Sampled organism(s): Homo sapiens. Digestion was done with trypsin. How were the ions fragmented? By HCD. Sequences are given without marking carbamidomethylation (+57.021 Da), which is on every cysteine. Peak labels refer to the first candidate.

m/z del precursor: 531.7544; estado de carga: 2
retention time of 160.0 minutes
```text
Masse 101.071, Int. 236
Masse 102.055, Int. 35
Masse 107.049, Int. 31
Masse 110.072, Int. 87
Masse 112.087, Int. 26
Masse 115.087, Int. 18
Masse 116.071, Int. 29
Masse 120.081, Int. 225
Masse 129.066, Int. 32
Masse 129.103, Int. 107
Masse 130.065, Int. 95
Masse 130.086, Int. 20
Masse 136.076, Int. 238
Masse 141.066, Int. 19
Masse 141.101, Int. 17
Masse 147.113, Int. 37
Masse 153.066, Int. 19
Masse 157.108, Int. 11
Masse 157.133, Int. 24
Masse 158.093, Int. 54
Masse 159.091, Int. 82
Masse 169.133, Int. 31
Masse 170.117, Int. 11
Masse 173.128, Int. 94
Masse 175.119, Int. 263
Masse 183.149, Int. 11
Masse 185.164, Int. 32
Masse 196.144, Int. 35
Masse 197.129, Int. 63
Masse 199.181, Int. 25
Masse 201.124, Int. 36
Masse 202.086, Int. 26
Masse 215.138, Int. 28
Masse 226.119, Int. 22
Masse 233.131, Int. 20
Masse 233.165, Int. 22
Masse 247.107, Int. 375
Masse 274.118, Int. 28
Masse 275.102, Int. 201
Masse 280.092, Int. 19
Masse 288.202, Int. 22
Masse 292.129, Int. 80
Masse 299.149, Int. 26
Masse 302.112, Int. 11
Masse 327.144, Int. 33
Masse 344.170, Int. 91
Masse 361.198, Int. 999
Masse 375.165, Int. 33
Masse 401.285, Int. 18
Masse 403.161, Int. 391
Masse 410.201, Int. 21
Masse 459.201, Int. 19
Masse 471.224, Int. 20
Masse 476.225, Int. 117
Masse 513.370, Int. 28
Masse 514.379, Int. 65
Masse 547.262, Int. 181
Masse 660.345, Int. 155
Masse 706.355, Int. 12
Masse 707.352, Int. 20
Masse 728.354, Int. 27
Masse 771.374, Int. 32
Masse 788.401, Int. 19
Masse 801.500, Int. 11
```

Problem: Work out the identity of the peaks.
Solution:
175.119: y1
361.198: y2
476.225: y3
547.262: y4
660.345: y5
788.401: y6
275.102: b2
403.161: b3
157.108: y1-H2O
158.093: y1-NH3
344.170: y2-NH3
459.201: y3-NH3
771.374: y6-NH3
247.107: a2
375.165: a3
274.118: DW-CO internal
292.129: YQ internal
302.112: DW internal
101.071: immonium Q
112.087: immonium R-NH3
136.076: immonium Y
159.091: immonium W

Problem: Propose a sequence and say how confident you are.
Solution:
1) (-17.03)-QYQLADWR (0.99)

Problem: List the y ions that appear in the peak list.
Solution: y1, y2, y3, y4, y5 and y6.

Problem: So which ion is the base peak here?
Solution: Ion: y2. m/z: 361.198. Corresponds to the last 2 residues (WR), charge 1+.

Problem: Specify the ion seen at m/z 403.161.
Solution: Identity of m/z 403.161: b3 - the first 3 residues (QYQ), charge 1+.

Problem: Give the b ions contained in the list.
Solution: b2 and b3.